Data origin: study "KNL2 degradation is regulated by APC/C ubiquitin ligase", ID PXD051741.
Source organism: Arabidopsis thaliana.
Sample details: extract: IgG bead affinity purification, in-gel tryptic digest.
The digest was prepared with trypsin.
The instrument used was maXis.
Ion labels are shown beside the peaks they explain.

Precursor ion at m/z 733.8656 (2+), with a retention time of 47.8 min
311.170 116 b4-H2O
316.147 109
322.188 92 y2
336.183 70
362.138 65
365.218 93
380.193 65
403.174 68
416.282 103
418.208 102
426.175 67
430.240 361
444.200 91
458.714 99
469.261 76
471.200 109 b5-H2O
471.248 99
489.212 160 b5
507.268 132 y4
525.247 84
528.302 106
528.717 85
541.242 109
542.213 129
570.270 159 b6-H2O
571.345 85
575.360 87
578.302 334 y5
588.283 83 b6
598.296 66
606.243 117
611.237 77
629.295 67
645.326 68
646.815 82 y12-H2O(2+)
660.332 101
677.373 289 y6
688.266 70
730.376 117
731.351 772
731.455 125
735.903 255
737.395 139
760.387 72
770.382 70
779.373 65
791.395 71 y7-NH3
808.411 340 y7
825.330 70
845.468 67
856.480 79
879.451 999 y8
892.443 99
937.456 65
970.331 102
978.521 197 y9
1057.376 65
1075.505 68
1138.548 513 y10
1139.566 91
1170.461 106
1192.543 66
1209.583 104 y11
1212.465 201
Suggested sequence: VGTAC(cam)VAMVANAFR [secure]
Elemental formula: C62H103N19O18S2
Theoretical neutral mass: 1465.7170 Da
Precursor error: -0.2 ppm
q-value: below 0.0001
Precursor neutral mass: 1465.717 Da
Order not fixed by the main ion series: V1-T3, N11-A12, F13-R14